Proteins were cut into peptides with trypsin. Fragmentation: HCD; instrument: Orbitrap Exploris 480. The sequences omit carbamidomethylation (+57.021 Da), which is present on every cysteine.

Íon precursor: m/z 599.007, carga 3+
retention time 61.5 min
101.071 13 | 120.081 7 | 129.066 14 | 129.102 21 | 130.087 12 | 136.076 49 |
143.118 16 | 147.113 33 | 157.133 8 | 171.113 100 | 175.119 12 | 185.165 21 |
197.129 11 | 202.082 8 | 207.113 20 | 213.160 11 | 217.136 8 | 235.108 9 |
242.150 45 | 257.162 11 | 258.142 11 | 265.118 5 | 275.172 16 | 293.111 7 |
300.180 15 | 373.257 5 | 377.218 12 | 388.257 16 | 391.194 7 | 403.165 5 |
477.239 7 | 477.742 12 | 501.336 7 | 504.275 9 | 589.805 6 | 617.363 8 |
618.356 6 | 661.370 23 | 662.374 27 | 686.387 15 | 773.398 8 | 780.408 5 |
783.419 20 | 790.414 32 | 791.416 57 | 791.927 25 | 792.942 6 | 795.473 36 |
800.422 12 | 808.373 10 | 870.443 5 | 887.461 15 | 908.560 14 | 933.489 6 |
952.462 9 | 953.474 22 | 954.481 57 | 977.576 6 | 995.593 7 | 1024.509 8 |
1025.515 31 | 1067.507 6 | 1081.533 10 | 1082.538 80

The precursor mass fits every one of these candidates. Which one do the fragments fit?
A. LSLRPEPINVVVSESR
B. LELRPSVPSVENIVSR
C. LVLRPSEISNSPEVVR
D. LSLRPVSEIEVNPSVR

C
The b and y ion matches total 2 for A, 3 for B, 11 for C and 3 for D.

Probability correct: 0.99
Assignments:
795.473,b7
791.927,y14²⁺
185.165,a2
783.419,y14-NH3²⁺
300.180,y5²⁺
887.461,y8
686.387,y6
908.560,b8
175.119,y1
800.422,y7
257.162,y2-NH3
213.160,b2
995.593,b9
977.576,b9-H2O
870.443,y8-NH3
373.257,y3
Further peaks fit a co-eluting peptide: LGAYECILQK, 2+, precursor 597.81. Ions: y1 147.113, b2 171.113, b3 242.150, y2 275.172, y3 388.257, y5 661.370, y6 790.414, y7 953.474, y8 1024.509, y9 1081.533